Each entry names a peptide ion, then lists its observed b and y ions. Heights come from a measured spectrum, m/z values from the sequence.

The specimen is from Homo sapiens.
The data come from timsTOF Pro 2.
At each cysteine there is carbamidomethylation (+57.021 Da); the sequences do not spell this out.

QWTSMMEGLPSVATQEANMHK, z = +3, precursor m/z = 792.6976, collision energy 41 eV
```text
284.1717 = 33 (y(2))
315.1452 = 49 (b(2))
415.2122 = 78 (y(3))
416.1928 = 58 (b(3))
479.7242 = 71 (y(8)(2+))
515.2427 = 73 (y(9)(2+))
529.2551 = 17 (y(4))
564.7770 = 100 (y(10)(2+))
600.2922 = 59 (y(5))
608.2930 = 59 (y(11)(2+))
634.2654 = 58 (b(5))
656.8193 = 76 (y(12)(2+))
713.3614 = 57 (y(13)(2+))
729.3348 = 96 (y(6))
765.3058 = 59 (b(6))
806.3934 = 58 (y(15)(2+))
857.3934 = 50 (y(7))
871.9136 = 87 (y(16)(2+))
894.3484 = 36 (b(7))
937.4339 = 26 (y(17)(2+))
951.3699 = 54 (b(8))
958.4411 = 17 (y(8))
980.9499 = 85 (y(18)(2+))
1029.4781 = 32 (y(9))
1031.4738 = 76 (y(19)(2+))
1064.4540 = 13 (b(9))
1215.5786 = 47 (y(11))
1312.6315 = 38 (y(12))
```

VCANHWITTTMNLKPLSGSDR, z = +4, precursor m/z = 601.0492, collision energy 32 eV
```text
260.1064 = 45 (b(2))
331.1435 = 46 (b(3))
366.1878 = 49 (y(7)(2+))
384.6660 = 66 (b(6)(2+))
430.2352 = 40 (y(8)(2+))
441.2080 = 3 (b(7)(2+))
521.2314 = 39 (y(5))
543.7988 = 17 (y(10)(2+))
582.2453 = 56 (b(5))
609.3190 = 25 (y(11)(2+))
634.3155 = 33 (y(6))
659.8428 = 56 (y(12)(2+))
710.3666 = 78 (y(13)(2+))
731.3682 = 100 (y(7))
760.8905 = 44 (y(14)(2+))
768.3246 = 52 (b(6))
817.4326 = 76 (y(15)(2+))
859.4632 = 26 (y(8))
881.4087 = 24 (b(7))
910.4722 = 26 (y(16)(2+))
972.5472 = 28 (y(9))
979.0016 = 44 (y(17)(2+))
982.4564 = 30 (b(8))
1086.5902 = 28 (y(10))
```

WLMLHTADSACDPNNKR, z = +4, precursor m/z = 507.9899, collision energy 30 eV
```text
266.1535 = 26 (y(4)(2+))
314.6799 = 27 (y(5)(2+))
417.2568 = 15 (y(3))
452.2087 = 29 (y(7)(2+))
487.7273 = 17 (y(8)(2+))
531.2997 = 38 (y(4))
544.2952 = 14 (b(4))
588.7567 = 43 (y(10)(2+))
624.2753 = 23 (y(11)(2+))
628.3525 = 100 (y(5))
643.7864 = 23 (b(11)(2+))
674.7991 = 28 (y(12)(2+))
743.3286 = 28 (y(13)(2+))
743.3795 = 16 (y(6))
782.4018 = 13 (b(6))
799.8706 = 17 (y(14)(2+))
903.4101 = 14 (y(7))
974.4473 = 19 (y(8))
1061.4792 = 36 (y(9))
```

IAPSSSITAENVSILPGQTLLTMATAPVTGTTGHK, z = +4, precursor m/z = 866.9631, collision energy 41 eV
```text
442.2408 = 46 (y(4))
449.2431 = 100 (y(9)(2+))
484.7616 = 61 (y(10)(2+))
543.2773 = 86 (b(6))
543.2885 = 43 (y(5))
656.3614 = 40 (b(7))
701.3577 = 56 (y(7))
757.4091 = 67 (b(8))
800.4261 = 70 (y(8))
828.4462 = 23 (b(9))
897.4789 = 35 (y(9))
914.4853 = 41 (y(18)(2+))
942.9960 = 71 (y(19)(2+))
957.4888 = 38 (b(10))
991.5224 = 54 (y(20)(2+))
1048.0645 = 46 (y(21)(2+))
1069.5636 = 22 (y(11))
1071.5317 = 20 (b(11))
1104.6064 = 52 (y(22)(2+))
1140.6007 = 28 (y(12))
1148.1224 = 39 (y(23)(2+))
1271.6412 = 29 (y(13))
```

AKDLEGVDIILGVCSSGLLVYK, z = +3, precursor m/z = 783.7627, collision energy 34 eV
```text
310.1761 = 37 (y(2))
409.2445 = 84 (y(3))
428.2504 = 53 (b(4))
471.2505 = 76 (b(9)(2+))
513.7681 = 87 (y(9)(2+))
527.7926 = 73 (b(10)(2+))
557.2930 = 38 (b(5))
563.3022 = 100 (y(10)(2+))
612.8453 = 87 (b(12)(2+))
648.3550 = 62 (y(12)(2+))
662.3796 = 76 (b(13)(2+))
692.4341 = 43 (y(6))
713.3828 = 45 (b(7))
742.3949 = 55 (b(14)(2+))
779.4662 = 52 (y(7))
828.4098 = 66 (b(8))
829.4269 = 20 (b(16)(2+))
866.4982 = 40 (y(8))
868.4868 = 40 (y(16)(2+))
941.4938 = 47 (b(9))
1026.5288 = 42 (y(9))
1054.5779 = 27 (b(10))
1102.0875 = 37 (b(21)(2+))
1125.5973 = 32 (y(10))
1167.6620 = 12 (b(11))
1182.6188 = 44 (y(11))
1224.6835 = 29 (b(12))
1295.7028 = 30 (y(12))
1323.7518 = 38 (b(13))
```

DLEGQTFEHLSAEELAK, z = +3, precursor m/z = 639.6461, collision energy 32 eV
```text
218.1499 = 66 (y(2))
229.1183 = 73 (b(2))
460.2766 = 58 (y(4))
499.2693 = 48 (y(9)(2+))
529.2329 = 23 (b(9)(2+))
589.3192 = 45 (y(5))
637.3248 = 32 (y(11)(2+))
660.3563 = 22 (y(6))
687.8486 = 71 (y(12)(2+))
729.3308 = 29 (b(13)(2+))
747.3883 = 47 (y(7))
780.3887 = 53 (y(14)(2+))
844.9099 = 100 (y(15)(2+))
860.4724 = 37 (y(8))
920.3996 = 21 (b(8))
997.5313 = 29 (y(9))
1273.6423 = 23 (y(11))
1374.6899 = 30 (y(12))
```

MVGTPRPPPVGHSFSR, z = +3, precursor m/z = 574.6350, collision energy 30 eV
```text
370.1996 = 67 (b(7)(2+))
496.2514 = 49 (y(4))
667.3598 = 66 (y(12)(2+))
690.3318 = 37 (y(6))
746.3944 = 100 (y(14)(2+))
795.9286 = 59 (y(15)(2+))
1089.5874 = 35 (b(11))
```

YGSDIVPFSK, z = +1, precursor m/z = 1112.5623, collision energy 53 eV
```text
423.1510 = 42 (b(4))
478.2660 = 100 (y(4))
536.2351 = 45 (b(5))
577.3344 = 61 (y(5))
635.3035 = 62 (b(6))
690.4185 = 86 (y(6))
892.4775 = 14 (y(8))
```

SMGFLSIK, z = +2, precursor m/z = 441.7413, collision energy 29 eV
```text
260.1969 = 8 (y(2))
276.1013 = 12 (b(3))
347.2289 = 59 (y(3))
423.1697 = 40 (b(4))
460.3130 = 35 (y(4))
607.3813 = 74 (y(5))
664.4028 = 100 (y(6))
795.4433 = 25 (y(7))
```